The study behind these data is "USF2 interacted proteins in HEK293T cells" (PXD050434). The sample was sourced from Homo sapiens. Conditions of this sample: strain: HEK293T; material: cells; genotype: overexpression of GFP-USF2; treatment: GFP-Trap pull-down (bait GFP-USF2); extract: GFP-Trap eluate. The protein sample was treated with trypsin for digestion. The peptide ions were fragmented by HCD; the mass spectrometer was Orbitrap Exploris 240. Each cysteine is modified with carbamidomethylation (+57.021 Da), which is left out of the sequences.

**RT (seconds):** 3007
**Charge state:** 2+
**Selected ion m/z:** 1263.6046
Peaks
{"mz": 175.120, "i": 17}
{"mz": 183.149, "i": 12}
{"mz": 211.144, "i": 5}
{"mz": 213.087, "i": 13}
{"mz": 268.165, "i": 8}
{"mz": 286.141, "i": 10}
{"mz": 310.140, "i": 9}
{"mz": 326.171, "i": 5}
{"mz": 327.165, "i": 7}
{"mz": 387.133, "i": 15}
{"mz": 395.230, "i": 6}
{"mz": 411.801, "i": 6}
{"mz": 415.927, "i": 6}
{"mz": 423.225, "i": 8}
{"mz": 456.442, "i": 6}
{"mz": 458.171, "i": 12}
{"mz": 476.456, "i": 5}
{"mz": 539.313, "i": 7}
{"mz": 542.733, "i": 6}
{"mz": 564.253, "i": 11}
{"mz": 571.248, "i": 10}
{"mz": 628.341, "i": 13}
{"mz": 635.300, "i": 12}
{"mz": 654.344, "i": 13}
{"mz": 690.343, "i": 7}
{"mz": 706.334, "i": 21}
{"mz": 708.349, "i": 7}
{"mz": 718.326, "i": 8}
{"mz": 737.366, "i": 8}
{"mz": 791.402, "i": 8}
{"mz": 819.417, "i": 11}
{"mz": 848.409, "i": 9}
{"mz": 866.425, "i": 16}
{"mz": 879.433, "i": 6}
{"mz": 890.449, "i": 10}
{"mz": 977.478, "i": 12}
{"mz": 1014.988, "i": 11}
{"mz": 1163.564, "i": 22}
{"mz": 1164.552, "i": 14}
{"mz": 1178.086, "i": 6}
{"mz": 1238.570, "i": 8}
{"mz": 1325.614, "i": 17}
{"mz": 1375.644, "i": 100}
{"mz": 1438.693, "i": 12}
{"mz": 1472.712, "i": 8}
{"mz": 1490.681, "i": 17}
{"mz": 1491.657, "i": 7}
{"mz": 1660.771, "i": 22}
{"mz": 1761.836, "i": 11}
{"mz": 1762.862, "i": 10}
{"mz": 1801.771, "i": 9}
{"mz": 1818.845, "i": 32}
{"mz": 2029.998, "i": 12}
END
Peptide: GDLPDPIGTGLDPDWSAIAATQCR
Probability correct: 0.99
Competing matches: none in contention
Monoisotopic mass: 2525.1857 Da; Error: +3.6 ppm; Explained intensity: 63%; Bond coverage: 15 of 23; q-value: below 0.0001; From protein: Inositol 1,4,5-trisphosphate-gated calcium channel ITPR3 (ITPR3, Q14573); Position in protein: 1704-1727; Protein's organism: Homo sapiens; Measured neutral mass: 2525.195 Da; Order taken from the database: G1-L3, P4-D5, P6-I7, G10-L11, P13-D14, T21-C23
What each peak is: 175.120 y1, 564.253 y4, 635.300 y5, 706.334 y6, 819.417 y7, 890.449 y8, 977.478 y9, 1163.564 y10, 1375.644 y12, 1490.681 y13, 1660.771 y15, 1761.836 y16, 1818.845 y17, 1014.988 y19++, 286.141 b3, 708.349 b7, 866.425 b9, 690.343 b7-H2O, 848.409 b9-H2O, 183.149 LP-CO internal, 211.144 LP internal, 213.087 PD internal, 268.165 PIG internal, 310.140 PDP internal, 326.171 DLP internal, 423.225 LPDP internal